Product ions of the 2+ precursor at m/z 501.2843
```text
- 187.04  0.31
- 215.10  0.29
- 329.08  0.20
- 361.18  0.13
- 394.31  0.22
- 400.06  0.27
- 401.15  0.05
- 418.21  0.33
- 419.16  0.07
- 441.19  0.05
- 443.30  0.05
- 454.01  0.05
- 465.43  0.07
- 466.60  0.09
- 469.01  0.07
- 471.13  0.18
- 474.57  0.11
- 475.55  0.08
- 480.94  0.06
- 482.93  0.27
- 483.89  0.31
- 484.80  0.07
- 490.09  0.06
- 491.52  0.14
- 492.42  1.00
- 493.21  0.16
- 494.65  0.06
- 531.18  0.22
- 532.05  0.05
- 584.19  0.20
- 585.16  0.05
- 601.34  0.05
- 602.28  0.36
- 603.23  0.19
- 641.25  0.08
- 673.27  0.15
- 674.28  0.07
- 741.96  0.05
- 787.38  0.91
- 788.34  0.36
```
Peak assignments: 361.18 y3 +TIK | 418.21 y4 +G | 531.18 y5 +I | 602.28 y6 +A | 673.27 y7 +A | 787.38 y8 +N | 394.31 y8 2+ | 215.10 b2 +DV | 329.08 b3 +N | 400.06 b4 +A | 471.13 b5 +A | 584.19 b6 +I | 641.25 b7 +G | 187.04 a2 | 492.42 precursor-H2O 2+ | 419.16 y4 isotope | 532.05 y5 isotope | 585.16 b6 isotope | 603.23 y6 isotope | 674.28 y7 isotope | 788.34 y8 isotope
Peptide call: DVNAAIGTIK (0.99)
Modified residues: none
Formula: C43H76N12O15
Share of listed intensity explained: 75%
Backbone bonds with an ion: 6 of 9
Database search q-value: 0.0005
Neutral mass: 1000.554 Da
Order not shown by the fragments: D1-V2, T8-K10

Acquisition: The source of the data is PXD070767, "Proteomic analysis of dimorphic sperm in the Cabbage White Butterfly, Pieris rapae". Taxon: Pieris rapae rapae. Sperm from ejaculatory duct separated by panning in PBS with protease inhibitor, pelleted; tryptic peptides on 50 cm PepMap C18, 240 min gradient, Orbitrap Fusion Lumos DDA positive mode, CID MS2; label-free quantification in Proteome Discoverer 2.4. Experimental condition: health: wild-caught adult male. Digestion: trypsin. Instrument: Orbitrap Fusion Lumos; fragmentation: CID. Fragments were measured at unit resolution, so match them within 0.5 m/z.